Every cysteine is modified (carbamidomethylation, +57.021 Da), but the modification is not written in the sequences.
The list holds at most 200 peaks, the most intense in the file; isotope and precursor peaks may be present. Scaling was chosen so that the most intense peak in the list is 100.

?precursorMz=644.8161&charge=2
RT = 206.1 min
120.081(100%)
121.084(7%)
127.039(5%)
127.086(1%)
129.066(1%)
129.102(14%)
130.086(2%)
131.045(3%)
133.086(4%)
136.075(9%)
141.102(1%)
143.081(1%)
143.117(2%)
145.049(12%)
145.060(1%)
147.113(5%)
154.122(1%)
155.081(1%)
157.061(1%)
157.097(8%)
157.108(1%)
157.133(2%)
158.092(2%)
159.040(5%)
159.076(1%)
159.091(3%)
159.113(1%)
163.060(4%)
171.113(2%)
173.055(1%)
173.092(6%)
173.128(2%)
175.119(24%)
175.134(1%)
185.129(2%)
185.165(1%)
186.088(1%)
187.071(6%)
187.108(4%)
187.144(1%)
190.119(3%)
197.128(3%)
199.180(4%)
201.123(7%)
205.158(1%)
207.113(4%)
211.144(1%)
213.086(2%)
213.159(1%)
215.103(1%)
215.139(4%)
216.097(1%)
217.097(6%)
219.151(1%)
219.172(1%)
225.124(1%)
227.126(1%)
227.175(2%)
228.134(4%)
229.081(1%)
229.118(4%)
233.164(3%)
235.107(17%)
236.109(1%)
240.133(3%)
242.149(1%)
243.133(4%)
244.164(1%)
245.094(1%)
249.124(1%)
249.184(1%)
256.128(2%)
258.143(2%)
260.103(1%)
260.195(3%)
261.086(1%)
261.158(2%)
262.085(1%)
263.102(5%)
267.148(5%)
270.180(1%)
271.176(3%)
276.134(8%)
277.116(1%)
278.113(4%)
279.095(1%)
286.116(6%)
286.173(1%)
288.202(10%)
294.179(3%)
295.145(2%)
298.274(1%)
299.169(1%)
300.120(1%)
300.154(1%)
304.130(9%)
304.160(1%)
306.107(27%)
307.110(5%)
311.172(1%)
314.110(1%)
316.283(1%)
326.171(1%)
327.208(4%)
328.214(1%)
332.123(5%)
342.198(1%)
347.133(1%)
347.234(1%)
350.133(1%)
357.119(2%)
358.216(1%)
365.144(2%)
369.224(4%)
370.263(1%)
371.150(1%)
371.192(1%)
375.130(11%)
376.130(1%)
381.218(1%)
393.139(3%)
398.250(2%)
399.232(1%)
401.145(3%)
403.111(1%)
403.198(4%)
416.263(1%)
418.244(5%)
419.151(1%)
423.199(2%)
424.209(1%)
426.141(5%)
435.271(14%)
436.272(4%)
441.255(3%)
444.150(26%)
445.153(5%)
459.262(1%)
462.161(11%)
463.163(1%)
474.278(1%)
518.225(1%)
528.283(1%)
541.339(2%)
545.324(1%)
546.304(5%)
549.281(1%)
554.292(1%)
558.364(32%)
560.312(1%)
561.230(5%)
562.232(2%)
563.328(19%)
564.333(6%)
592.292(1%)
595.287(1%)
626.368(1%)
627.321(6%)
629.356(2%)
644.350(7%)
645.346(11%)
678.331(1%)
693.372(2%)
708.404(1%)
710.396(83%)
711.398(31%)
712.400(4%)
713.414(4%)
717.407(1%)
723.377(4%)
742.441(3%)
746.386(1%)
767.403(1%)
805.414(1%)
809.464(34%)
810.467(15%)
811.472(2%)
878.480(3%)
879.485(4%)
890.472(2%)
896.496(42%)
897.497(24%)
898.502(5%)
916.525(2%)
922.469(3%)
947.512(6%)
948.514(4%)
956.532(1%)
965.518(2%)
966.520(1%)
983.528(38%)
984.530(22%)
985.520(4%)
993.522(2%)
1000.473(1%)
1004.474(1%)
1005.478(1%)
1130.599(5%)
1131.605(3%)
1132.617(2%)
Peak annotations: 175.119: y1, 288.202: y2, 435.271: y3, 563.328: y4, 710.396: y5, 809.464: y6, 896.496: y7, 983.528: y8, 1130.599: y9, 159.040: b1, 306.107: b2, 393.139: b3, 157.108: y1-H2O, 158.092: y1-NH3, 271.176: y2-NH3, 418.244: y3-NH3, 546.304: y4-NH3, 693.372: y5-NH3, 878.480: y7-H2O, 965.518: y8-H2O, 375.130: b3-H2O, 462.161: b4-H2O, 561.230: b5-H2O, 131.045: a1, 278.113: a2, 365.144: a3, 159.113: internal-SV-CO, 187.108: internal-SV, 207.113: internal-FS-CO, 217.097: internal-FS-H2O, 233.164: internal-FL-CO, 235.107: internal-FS, 261.158: internal-FL, 276.134: internal-FQ, 423.199: internal-FQF, 120.081: imm F, 121.084: imm F iso1, 236.109: internal-FS iso1, 307.110: b2 iso1, 376.130: b3-H2O iso1, 436.272: y3 iso1, 463.163: b4-H2O iso1, 562.232: b5-H2O iso1, 564.333: y4 iso1, 711.398: y5 iso1, 712.400: y5 iso2, 810.467: y6 iso1, 811.472: y6 iso2, 897.497: y7 iso1, 898.502: y7 iso2, 966.520: y8-H2O iso1, 984.530: y8 iso1, 1131.605: y9 iso1, 1132.617: y9 iso2
Peptide candidates:
1. (+43.01)-DFSSVFQFLR, probability 99%
Molecular formula: C60H85N15O17
Error: -5.5 ppm
From protein: 3-hydroxyisobutyrate dehydrogenase, mitochondrial (HIBADH, P31937)
Observed mass: 1287.618 Da
Stretches of unproven order: none

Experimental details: Organism: Homo sapiens. The proteins underwent trypsin digestion. Fragmented by HCD.